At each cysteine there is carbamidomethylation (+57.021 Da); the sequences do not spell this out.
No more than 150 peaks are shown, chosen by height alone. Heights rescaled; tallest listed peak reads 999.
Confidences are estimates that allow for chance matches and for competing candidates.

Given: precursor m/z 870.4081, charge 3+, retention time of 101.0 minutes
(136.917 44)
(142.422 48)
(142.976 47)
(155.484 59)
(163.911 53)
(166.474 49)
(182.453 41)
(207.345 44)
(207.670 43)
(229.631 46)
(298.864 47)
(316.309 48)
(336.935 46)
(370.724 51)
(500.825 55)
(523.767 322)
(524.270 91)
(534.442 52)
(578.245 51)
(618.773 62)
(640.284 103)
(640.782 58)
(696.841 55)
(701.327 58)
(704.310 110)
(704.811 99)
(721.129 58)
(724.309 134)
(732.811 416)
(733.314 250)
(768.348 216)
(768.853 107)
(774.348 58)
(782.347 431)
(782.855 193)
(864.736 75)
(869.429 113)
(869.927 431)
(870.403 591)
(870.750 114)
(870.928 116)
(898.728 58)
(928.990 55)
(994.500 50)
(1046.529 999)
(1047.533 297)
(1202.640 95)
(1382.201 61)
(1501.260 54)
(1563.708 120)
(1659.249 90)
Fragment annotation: 1046.529 b9, 523.767 b9^2, 1563.708 b12 +CK[+100.0160]E, 782.347 b12^2, 864.736 precursor-NH3^3, 524.270 b9^2 M+1, 782.855 b12^2 M+1, 1047.533 b9 M+1
What it could be:
* GNKCINLM[+15.9949]VCK[+100.0160]EDTHELLYR | tentative

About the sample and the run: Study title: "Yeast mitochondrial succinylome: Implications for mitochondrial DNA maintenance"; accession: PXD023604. Material from Saccharomyces cerevisiae was analysed. The study maps lysine succinylation of proteins in purified mitochondria of Saccharomyces cerevisiae. Mitoplasts from wild type and an LSC1 deletion strain (succinyl-CoA ligase subunit) were analysed in biological triplicates, with anti-succinyllysine enrichment and a protein background aliquot. Sample conditions: material: mitochondria (mitoplasts); genotype: wild type; extract: anti-succinyllysine enrichment. Digested with trypsin. MS/MS on LTQ Orbitrap Elite, fragmentation by HCD.